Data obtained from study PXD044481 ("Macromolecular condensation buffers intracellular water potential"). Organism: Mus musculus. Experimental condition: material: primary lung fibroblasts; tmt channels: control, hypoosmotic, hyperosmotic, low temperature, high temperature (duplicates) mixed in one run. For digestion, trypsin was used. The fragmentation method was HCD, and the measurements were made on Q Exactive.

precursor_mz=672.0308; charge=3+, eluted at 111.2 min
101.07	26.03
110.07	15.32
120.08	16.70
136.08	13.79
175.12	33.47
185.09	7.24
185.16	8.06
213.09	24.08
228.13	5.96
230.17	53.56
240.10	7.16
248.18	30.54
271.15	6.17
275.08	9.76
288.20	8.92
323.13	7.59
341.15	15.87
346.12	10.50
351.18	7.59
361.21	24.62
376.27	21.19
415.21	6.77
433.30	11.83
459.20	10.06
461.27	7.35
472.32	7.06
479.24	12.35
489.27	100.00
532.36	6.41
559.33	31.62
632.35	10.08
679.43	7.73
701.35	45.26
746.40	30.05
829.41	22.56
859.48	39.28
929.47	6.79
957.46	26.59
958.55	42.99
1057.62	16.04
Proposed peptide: [+229.1629]-MQPDQQVVINC[+57.0215]AIIR
Probability correct: 0.99
Not ruled out: none found
Mods: a TMT 6/10/11-plex tag on the N-terminus and carbamidomethylation on C11 | Formula: C83[13C]4H149N24[15N]O25S2 | Precursor error: +0.2 ppm | Backbone bonds with an ion: 12 of 14 | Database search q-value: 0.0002 | Species: Mus musculus | Precursor neutral mass: 2013.071 Da
What each peak is: 101.07: imm. Q; 175.12: y1+; 185.09: int. PD-CO; 213.09: int. PD; 228.13: int. QV; 230.17: intact tag; 275.08: int. NC[+57.0215]; 288.20: y2+; 341.15: int. QPD; 346.12: int. NC[+57.0215]A; 361.21: b1+; 459.20: int. INC[+57.0215]A; 461.27: a2+; 472.32: y4+; 489.27: b2+; 632.35: y5+; 701.35: b4+; 746.40: y6+; 829.41: b5+; 859.48: y7+; 929.47: a6+; 957.46: b6+; 958.55: y8+; 1057.62: y9+